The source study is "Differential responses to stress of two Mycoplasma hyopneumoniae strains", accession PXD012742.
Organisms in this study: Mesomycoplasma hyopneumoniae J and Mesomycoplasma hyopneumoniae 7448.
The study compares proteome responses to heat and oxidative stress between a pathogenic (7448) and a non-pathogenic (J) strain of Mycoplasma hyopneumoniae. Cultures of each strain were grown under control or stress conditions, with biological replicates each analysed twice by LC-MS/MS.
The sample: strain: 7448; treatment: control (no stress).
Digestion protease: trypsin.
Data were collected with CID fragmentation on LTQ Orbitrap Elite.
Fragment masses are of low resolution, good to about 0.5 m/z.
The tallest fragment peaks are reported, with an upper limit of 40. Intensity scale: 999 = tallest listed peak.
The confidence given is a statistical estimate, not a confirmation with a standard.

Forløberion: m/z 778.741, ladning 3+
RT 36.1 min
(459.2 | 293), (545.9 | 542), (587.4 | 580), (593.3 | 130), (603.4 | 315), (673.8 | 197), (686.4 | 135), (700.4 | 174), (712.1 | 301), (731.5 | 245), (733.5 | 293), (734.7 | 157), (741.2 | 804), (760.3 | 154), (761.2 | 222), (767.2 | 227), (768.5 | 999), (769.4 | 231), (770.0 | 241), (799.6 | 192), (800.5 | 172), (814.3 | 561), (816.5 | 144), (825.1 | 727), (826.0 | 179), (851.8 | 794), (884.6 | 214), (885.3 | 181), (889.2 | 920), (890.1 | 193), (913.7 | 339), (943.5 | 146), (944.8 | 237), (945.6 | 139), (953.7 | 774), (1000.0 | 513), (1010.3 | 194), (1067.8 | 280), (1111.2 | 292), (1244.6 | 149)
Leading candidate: ISDIEKLSQDDFENIKNLGR [0.99]
Modified residues: none; Formula: C100H164N28O36; Share of listed intensity explained: 66%; Protein: DNA-directed RNA polymerase subunit alpha (rpoA, Q4AAG6); Residues: 292-311; Taxon: Mesomycoplasma hyopneumoniae; Measured neutral mass: 2333.201 Da; Residues the ladder does not order: S8-D10, N17-R20
Peaks accounted for: {"459.2": "y(4)", "545.9": "y(9)^2", "587.4": "y(5)", "593.3": "y(15)^3", "603.4": "y(10)^2", "673.8": "y(17)^3", "686.4": "b(6)", "700.4": "y(6)", "712.1": "y(18)^3", "741.2": "y(19)^3", "761.2": "b(13)^2", "768.5": "y(13)^2", "799.6": "b(7)", "814.3": "y(7)", "825.1": "y(14)^2", "889.2": "y(15)^2", "943.5": "y(8)", "953.7": "y(16)^2", "1010.3": "y(17)^2", "1067.8": "y(18)^2", "1111.2": "y(19)^2", "1244.6": "b(11)"}